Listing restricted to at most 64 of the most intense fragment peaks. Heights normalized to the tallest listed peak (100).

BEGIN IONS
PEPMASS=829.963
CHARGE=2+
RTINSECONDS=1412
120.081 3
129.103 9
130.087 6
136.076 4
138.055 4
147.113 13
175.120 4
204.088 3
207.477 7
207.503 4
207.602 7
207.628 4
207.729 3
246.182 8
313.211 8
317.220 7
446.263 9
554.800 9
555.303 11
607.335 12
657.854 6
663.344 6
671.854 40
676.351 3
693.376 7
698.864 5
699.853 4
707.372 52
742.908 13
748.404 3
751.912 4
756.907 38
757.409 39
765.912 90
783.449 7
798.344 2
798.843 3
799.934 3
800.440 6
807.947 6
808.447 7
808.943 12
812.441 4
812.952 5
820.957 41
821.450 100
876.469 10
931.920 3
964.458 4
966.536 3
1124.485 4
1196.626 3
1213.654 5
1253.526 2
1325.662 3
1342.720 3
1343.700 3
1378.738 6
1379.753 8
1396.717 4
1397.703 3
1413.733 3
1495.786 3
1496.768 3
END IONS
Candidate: RREVLESLTEEAVK
Estimated confidence: 99%
Could also be: n/a
Modifications: none
Source protein: Alpha-2-macroglobulin (A2M, F6RI47)
Location: 1166-1179
Identified fragments:
147.113 y1
246.182 y2
317.220 y3
446.263 y4
676.351 y6
876.469 y8
751.912 y13(2+)
313.211 b2
783.449 b6
1213.654 b10
607.335 b10(2+)
671.854 b11(2+)
1413.733 b12
707.372 b12(2+)
756.907 b13(2+)
129.103 y1-18
130.087 y1-17
742.908 y13-18(2+)
966.536 b8-17
1196.626 b10-17
1325.662 b11-17
663.344 b11-17(2+)
1396.717 b12-17
698.864 b12-17(2+)
1495.786 b13-17
820.957 precursor-18(2+)
821.450 precursor-17(2+)
757.409 b13(2+) 13C

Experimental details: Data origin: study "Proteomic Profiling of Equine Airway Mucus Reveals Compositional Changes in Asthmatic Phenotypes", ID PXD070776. Source species: Equus caballus. Protease: trypsin. The fragmentation method was HCD, and the measurements were made on Q Exactive HF.